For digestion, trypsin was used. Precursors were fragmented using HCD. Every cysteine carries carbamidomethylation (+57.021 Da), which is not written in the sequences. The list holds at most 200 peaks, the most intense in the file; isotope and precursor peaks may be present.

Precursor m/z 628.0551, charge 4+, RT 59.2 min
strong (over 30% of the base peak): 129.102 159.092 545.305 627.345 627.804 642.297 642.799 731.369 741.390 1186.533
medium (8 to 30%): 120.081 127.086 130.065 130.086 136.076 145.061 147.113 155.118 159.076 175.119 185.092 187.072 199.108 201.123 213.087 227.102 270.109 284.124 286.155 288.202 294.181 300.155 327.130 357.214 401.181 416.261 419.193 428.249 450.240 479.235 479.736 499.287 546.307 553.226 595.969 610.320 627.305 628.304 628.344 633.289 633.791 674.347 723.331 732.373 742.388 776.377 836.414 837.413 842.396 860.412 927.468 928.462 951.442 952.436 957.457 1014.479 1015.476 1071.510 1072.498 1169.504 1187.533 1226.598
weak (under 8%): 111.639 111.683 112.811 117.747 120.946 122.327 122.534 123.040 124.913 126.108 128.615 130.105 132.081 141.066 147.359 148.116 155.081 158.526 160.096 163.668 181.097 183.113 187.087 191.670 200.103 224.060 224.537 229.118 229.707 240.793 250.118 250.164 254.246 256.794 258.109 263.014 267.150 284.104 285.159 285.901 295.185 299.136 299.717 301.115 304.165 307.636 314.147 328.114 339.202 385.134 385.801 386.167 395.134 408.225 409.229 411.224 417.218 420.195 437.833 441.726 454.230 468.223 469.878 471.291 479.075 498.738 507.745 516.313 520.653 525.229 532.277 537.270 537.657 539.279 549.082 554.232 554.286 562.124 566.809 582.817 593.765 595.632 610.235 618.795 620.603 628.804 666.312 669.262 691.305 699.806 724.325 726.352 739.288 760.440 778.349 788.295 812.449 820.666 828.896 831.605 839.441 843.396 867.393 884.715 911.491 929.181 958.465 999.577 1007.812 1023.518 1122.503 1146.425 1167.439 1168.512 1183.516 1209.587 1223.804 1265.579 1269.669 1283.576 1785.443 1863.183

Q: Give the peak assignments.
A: internal GP-CO = 127.086 | internal GP = 155.081 | internal DA-CO = 159.076 | Imm-W = 159.092 | Imm-W 13C = 160.096 | y1+ = 175.119 | internal DP-CO = 185.092 | internal DA = 187.072 | internal PE-CO = 199.108 | internal AQ = 200.103 | internal ID-CO = 201.123 | internal DP = 213.087 | internal PE = 227.102 | internal ID = 229.118 | internal EQ = 258.109 | internal PN[Deamidated]G = 270.109 | internal ADP = 284.124 | y2+ = 288.202 | internal IDA = 300.155 | internal AQN = 314.147 | internal PN[Deamidated]GG = 327.130 | internal DPN[Deamidated] = 328.114 | b3-H2O+ = 339.202 | b3+ = 357.214 | internal DPN[Deamidated]G = 385.134 | internal DAAQ = 386.167 | b4-NH3+ = 411.224 | y3+ = 416.261 | b4+ = 428.249 | a5+ = 471.291 | y8++ = 479.235 | y8++ 13C = 479.736 | y9-H2O++ = 498.738 | b5+ = 499.287 | y9++ = 507.745 | y4+ = 545.305 | y4+ 13C = 546.307 | internal PN[Deamidated]GGPE = 553.226 | internal PN[Deamidated]GGPE 13C = 554.232 | y11++ = 593.765 | b6-NH3+ = 610.320 | y12-H2O++ = 633.289 | y12-NH3++ = 633.791 | y12++ = 642.297 | y12++ 13C = 642.799 | y5+ = 674.347 | y13++ = 699.806 | y6+ = 731.369 | y6+ 13C = 732.373 | b7+ = 741.390 | b7+ 13C = 742.388 | y7-H2O+ = 842.396 | y7-H2O+ 13C = 843.396 | y7+ = 860.412 | b8+ = 927.468 | y8+ = 957.457 | y8+ 13C = 958.465 | y9+ = 1014.479 | y9+ 13C = 1015.476 | b9-NH3+ = 1023.518 | y10+ = 1071.510 | y11-H2O+ = 1168.512 | y11-NH3+ = 1169.504 | y11+ = 1186.533 | y11+ 13C = 1187.533 | b11-NH3+ = 1209.587 | y12-H2O+ = 1265.579 | y12+ = 1283.576

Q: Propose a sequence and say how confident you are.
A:
#1 KIDAAQNWLADPN[Deamidated]GGPEGEEQIR 99%

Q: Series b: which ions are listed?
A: b3, b4, b5, b7 and b8.

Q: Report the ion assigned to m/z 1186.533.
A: The ion observed at m/z 1186.533 is y11+. It represents the last 11 residues (NGGPEGEEQIR), charge 1+.